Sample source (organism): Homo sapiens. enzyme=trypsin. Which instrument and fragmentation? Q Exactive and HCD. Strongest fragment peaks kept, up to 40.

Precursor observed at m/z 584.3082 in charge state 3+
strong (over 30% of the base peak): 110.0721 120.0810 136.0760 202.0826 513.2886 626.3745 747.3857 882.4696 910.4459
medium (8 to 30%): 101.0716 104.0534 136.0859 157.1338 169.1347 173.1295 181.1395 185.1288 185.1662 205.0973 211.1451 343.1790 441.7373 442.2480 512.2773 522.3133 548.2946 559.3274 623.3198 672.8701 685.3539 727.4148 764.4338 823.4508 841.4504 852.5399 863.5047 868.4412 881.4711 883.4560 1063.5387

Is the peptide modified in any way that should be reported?
Yes, specifically a heavy SILAC label on R3 and a heavy SILAC label on R15.

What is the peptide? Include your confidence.
ALR[Label:13C(6)]PDMGYNTLANFR[Label:13C(6)] (confident)

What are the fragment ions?
104.0534: M immonium | 120.0810: F immonium | 136.0760: Y immonium | 157.1338: a2 | 181.1395: y1 | 185.1288: b2 | 442.2480: y3 | 513.2886: y4 | 559.3274: b5 | 626.3745: y5 | 727.4148: y6 | 747.3857: b7 | 823.4508: y7-H2O | 841.4504: y7 | 910.4459: b8

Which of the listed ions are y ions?
y1, y3, y4, y5, y6 and y7.